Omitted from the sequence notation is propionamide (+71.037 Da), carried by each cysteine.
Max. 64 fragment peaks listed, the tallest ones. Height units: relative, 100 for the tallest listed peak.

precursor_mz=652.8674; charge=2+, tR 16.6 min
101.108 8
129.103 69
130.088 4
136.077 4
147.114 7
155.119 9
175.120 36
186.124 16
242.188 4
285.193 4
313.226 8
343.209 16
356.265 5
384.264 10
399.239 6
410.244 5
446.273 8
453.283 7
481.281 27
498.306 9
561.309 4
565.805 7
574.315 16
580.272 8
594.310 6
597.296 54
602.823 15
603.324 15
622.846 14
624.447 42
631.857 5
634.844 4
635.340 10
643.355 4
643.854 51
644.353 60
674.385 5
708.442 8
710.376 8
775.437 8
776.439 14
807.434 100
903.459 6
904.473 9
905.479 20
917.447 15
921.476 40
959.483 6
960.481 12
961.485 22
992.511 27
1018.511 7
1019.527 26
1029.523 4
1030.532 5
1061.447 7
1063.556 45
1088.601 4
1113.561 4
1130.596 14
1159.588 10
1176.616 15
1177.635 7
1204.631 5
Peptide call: KLAANPIPGMHR
Certainty: 99%
Elemental formula: C57H97N19O14S; Intensity explained: 51%; Bond coverage: 8 of 11; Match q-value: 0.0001; Source protein: Aspartate aminotransferase (SAMN02745219_03478, A0A1M6MMJ2); Observed mass: 1303.720 Da
Labelled peaks:
a1 101.108
y1 175.120
b2 242.188
b3 313.226
a4 356.265
b4 384.264
b5-NH3 481.281
b5 498.306
b11++ 565.805
y5-NH3 580.272
y5 597.296
prec-H2O++ 643.854
prec-NH3++ 644.353
b7 708.442
y6 710.376
y7 807.434
y8 921.476
y9 992.511
y10 1063.556
y11 1176.616
Probably mixed in: VGKNETLDSALR (2+, m/z 651.86): b3 285.193, b4 399.239, y4 446.273, y6 674.385, y7 775.437, y8 904.473

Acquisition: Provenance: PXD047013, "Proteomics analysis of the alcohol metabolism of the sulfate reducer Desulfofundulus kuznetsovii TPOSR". The sample was taken from Desulfofundulus sp. TPOSR. Sample details: strain: TPOSR (DSM 110707); genome: GCF_011393055.1; material: cells; treatment: lactate (20 mM) as electron donor; time: mid-exponential phase. Digestion: trypsin. Precursors were fragmented using HCD; instrument: Orbitrap Exploris 480.